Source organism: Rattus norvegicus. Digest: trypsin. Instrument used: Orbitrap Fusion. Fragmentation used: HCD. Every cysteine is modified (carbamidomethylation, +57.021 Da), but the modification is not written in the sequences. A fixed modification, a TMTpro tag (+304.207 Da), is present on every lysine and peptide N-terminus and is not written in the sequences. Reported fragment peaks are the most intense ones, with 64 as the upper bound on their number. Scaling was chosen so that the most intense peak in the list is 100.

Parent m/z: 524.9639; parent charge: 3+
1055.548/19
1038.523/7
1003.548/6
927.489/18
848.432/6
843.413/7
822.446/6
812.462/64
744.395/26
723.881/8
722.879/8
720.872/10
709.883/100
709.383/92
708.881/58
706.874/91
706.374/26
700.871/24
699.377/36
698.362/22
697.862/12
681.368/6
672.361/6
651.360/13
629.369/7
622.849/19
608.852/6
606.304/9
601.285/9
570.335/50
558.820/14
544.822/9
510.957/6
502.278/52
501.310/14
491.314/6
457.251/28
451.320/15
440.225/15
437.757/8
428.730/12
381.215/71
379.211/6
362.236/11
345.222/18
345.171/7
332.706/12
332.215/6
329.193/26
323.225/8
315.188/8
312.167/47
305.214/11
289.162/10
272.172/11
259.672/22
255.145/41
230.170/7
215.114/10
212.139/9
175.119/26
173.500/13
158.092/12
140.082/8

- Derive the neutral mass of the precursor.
  1571.870 Da = 3 × (m/z − 1.00728).

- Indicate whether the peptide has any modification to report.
  No, nothing to report.

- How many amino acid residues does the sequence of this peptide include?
  11 residues.

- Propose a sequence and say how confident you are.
  GRQDLEIQGPR 0.99

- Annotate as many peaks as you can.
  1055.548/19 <y9+>
1038.523/7 <y9-NH3+>
1003.548/6 <b6+>
927.489/18 <y8+>
848.432/6 <?>
843.413/7 <?>
822.446/6 <?>
812.462/64 <y7+>
744.395/26 <b4-NH3+>
723.881/8 <?>
722.879/8 <?>
720.872/10 <?>
709.883/100 <?>
709.383/92 <?>
708.881/58 <?>
706.874/91 <?>
706.374/26 <?>
700.871/24 <?>
699.377/36 <y6+>
698.362/22 <?>
697.862/12 <?>
681.368/6 <y6-H2O+>
672.361/6 <?>
651.360/13 <b9++>
629.369/7 <b3-NH3+>
622.849/19 <b8++>
608.852/6 <?>
606.304/9 <?>
601.285/9 <?>
570.335/50 <y5+>
558.820/14 <b7++>
544.822/9 <?>
510.957/6 <?>
502.278/52 <b6++>
501.310/14 <b2-NH3+>
491.314/6 <?>
457.251/28 <y4+>
451.320/15 <?>
440.225/15 <y4-NH3+>
437.757/8 <b5++>
428.730/12 <?>
381.215/71 <b4++>
379.211/6 <?>
362.236/11 <b1+>
345.222/18 <?>
345.171/7 <?>
332.706/12 <?>
332.215/6 <?>
329.193/26 <y3+>
323.225/8 <?>
315.188/8 <b3-NH3++>
312.167/47 <y3-NH3+>
305.214/11 <cleaved tag>
289.162/10 <?>
272.172/11 <y2+>
259.672/22 <b2++>
255.145/41 <y2-NH3+>
230.170/7 <?>
215.114/10 <?>
212.139/9 <?>
175.119/26 <y1+>
173.500/13 <?>
158.092/12 <y1-NH3+>
140.082/8 <?>

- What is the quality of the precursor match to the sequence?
  Calc. m/z 524.9641, error -0.4 ppm.

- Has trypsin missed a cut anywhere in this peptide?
  missed=1; after R2.

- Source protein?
  Trafficking protein particle complex subunit 8 (Trappc8, F1M9W9), residues 879 to 889.

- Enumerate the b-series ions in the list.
  b1, b2, b4, b5, b6, b7, b8 and b9.